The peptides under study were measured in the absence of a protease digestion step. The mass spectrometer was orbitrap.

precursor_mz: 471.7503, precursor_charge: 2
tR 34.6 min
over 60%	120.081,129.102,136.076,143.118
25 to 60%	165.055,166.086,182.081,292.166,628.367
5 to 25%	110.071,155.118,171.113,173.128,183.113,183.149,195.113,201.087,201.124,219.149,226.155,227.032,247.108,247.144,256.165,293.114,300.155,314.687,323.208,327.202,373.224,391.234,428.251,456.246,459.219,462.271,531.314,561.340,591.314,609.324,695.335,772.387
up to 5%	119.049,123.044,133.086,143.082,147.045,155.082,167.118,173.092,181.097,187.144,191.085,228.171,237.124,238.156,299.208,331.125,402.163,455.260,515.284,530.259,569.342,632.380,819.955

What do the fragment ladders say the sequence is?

Precursor record: m/z 471.7503 | charge 2+ | neutral mass 941.486 Da.

y series, reading in from the C-terminus, initial value water plus a proton (19.018):
y1 182.081: +163.063 = Y
y(n) 609.324: +427.243 = an open gap
y(n) 772.387: +163.063 = Y
MH+ minus the last y ion: 170.11 = a gap consistent with A + V, or G + L/I

b series | from N-terminus | start H+ (1.007):
b2 171.113: +170.106 = a gap consistent with A + V, or G + L/I
b4 462.271: +291.158 = a gap consistent with K + Y
b5 561.340: +99.069 = V
b6 632.380: +71.040 = A
From the last b ion up to MH+ less water: 292.10 = a gap consistent with E + Y

From b 462.271, y 609.324 and the neutral mass: 128.09 = K
From b 632.380, y 182.081 and the neutral mass: 129.04 = E

Putting the steps together: <gap 170.106>YKVAEY. This is not a full sequence.

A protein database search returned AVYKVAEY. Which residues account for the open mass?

170.106 = AV (calculated 170.106)
The whole peptide comes to 941.486 Da, against 941.486 measured.

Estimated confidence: 0.99
Peak labels: 136.076 is Imm-Y | 143.118 is a2 | 171.113 is b2 | 182.081 is y1 | 293.114 is y2-18 | 299.208 is KVA internal | 300.155 is VAE internal | 391.234 is VYK internal | 428.251 is KVAE internal | 462.271 is b4 | 561.340 is b5 | 591.314 is y5-18 | 609.324 is y5 | 632.380 is b6 | 772.387 is y6